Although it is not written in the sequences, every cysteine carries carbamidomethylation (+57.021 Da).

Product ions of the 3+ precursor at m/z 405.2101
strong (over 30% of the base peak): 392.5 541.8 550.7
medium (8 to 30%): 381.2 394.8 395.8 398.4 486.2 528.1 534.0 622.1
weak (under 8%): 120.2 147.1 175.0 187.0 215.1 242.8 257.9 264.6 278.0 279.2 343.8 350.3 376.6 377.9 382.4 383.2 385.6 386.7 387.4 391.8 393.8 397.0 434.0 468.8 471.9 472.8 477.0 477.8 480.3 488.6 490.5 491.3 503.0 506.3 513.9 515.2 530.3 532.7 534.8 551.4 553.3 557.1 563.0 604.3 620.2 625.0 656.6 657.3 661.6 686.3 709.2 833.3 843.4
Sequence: LEKADEFYAK [confident]
Formula: C56H84N12O18; Theoretical neutral mass: 1212.6027 Da; Share of listed intensity explained: 37%; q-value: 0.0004; From protein: Uncharacterized protein (C8U37_10199, A0A2T5IR23); Position in protein: 300-309
Fragment assignments:
147.1 → y1
381.2 → y3
528.1 → y4
657.3 → y5
843.4 → y7
486.2 → y8(2+)
550.7 → y9(2+)
279.2 → b5(2+)
686.3 → b6
833.3 → b7
534.0 → b9(2+)
541.8 → y9-H2O(2+)
215.1 → a2

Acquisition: Sample origin: Trichococcus patagoniensis. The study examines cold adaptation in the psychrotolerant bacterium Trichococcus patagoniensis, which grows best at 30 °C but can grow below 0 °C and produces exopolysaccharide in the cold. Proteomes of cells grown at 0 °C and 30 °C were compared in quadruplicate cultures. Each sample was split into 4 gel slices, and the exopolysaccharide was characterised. The sample: strain: DSM 18806T; material: cells; treatment: growth at 0 °C; extract: French press lysate, in-gel tryptic digest; fraction: gel slice c. The proteins underwent trypsin digestion. Instrument and fragmentation method: LTQ Orbitrap, CID. Low-resolution MS/MS; allow 0.5 m/z on fragment masses.